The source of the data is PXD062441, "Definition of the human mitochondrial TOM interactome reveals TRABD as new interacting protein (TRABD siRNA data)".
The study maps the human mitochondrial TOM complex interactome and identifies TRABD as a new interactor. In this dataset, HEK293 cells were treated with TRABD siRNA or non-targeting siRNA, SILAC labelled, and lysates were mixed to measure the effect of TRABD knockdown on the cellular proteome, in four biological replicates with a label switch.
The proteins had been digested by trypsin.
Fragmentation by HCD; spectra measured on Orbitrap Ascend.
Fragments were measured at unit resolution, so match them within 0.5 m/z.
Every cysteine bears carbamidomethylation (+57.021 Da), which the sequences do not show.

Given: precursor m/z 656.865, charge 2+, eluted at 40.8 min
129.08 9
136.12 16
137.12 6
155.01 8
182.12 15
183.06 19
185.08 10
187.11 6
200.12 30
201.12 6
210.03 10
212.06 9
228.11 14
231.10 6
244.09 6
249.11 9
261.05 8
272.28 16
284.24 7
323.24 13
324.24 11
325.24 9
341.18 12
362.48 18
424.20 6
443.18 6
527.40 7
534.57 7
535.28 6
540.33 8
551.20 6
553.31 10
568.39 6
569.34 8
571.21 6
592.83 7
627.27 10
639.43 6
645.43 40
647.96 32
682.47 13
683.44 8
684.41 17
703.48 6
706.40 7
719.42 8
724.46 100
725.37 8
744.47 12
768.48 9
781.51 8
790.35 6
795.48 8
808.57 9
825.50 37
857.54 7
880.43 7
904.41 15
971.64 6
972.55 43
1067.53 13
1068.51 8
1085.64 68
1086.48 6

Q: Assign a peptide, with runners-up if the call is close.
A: QVLFTPATQAAR(+10.01), very high, 99%

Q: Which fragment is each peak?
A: 185.08 (y1), 627.27 (y6), 724.46 (y7), 825.50 (y8), 972.55 (y9), 1085.64 (y10), 592.83 (y11++), 228.11 (b2), 341.18 (b3), 706.40 (y7-H2O), 1067.53 (y10-H2O), 210.03 (b2-H2O), 323.24 (b3-H2O), 571.21 (b5-H2O), 200.12 (a2), 647.96 (parent-H2O++), 725.37 (y7 isotope), 1068.51 (y10-H2O isotope), 1086.48 (y10 isotope)

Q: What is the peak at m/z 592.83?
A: m/z 592.83: y11++, the last 11 residues (VLFTPATQAAR), charge 2+.

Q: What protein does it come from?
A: E3 ubiquitin-protein ligase UBR4 (UBR4, Q5T4S7), residues 4131 to 4142.